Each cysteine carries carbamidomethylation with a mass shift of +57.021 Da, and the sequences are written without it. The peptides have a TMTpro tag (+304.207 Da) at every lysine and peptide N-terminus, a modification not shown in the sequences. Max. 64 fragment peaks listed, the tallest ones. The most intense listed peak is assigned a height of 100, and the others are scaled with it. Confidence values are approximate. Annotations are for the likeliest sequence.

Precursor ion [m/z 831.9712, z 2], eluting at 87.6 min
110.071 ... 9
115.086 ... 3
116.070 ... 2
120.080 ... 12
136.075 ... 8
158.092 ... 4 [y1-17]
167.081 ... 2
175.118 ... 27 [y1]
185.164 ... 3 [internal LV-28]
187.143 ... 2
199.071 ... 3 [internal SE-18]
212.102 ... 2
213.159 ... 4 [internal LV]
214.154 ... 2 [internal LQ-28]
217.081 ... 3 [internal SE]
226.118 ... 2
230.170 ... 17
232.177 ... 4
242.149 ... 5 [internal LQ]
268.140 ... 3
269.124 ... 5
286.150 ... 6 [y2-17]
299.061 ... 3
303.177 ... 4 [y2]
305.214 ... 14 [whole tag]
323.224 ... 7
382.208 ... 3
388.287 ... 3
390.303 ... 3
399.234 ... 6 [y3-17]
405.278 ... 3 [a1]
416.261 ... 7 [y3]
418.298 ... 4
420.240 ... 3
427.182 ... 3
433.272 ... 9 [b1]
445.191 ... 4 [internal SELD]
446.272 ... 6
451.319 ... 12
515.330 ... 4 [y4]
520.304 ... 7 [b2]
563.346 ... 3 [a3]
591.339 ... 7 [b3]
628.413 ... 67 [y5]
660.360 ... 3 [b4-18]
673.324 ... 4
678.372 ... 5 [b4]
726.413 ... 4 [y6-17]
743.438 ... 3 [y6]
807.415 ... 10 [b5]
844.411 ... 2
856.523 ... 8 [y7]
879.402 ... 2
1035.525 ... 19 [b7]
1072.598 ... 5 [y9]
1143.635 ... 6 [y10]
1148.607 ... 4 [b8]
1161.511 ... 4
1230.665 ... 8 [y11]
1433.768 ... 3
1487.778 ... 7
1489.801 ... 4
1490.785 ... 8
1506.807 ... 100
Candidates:
1. QSASELDLVLQR (0.99)
Mods: only the fixed ones
Theoretical neutral mass: 1661.9273 Da
Mass error: +0.3 ppm
Organism: Mus musculus
Observed mass: 1661.928 Da
Order not shown by the fragments: none

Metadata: organism=Mus musculus. Experimental condition: material: chondrocytes; extract: total protein (unenriched); fraction: 09. The sample was digested using trypsin. What were the spectra measured on? Orbitrap Fusion Lumos.